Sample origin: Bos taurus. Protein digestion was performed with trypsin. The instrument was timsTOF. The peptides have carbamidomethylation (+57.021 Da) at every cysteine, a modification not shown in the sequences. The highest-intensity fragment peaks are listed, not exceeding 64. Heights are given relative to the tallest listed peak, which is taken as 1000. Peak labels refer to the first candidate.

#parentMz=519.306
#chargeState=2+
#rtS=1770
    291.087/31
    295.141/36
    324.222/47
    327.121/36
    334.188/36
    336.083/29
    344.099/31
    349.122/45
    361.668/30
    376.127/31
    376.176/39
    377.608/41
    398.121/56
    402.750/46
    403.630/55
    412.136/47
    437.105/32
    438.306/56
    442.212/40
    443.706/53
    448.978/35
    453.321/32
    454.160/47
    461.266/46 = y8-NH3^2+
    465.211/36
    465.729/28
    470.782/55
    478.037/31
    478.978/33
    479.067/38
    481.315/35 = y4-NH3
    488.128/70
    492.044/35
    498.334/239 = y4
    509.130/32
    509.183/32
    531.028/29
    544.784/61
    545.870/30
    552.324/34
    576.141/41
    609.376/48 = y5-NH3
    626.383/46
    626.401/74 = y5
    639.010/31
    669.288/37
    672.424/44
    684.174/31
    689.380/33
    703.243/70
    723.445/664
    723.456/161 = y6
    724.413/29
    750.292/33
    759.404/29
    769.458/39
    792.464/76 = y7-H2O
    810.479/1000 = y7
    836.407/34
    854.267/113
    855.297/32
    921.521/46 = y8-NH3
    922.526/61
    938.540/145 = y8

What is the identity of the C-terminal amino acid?
R, arginine.

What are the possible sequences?
VQSPQPLLR
Chance of being right: 99%

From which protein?
Prenylcysteine oxidase 1-like (PCYOX1L, Q0P5H1), residues 394 to 402.

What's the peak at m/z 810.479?
m/z: 810.479 | Ion: y7 | Description: the last 7 residues (SPQPLLR), charge 1+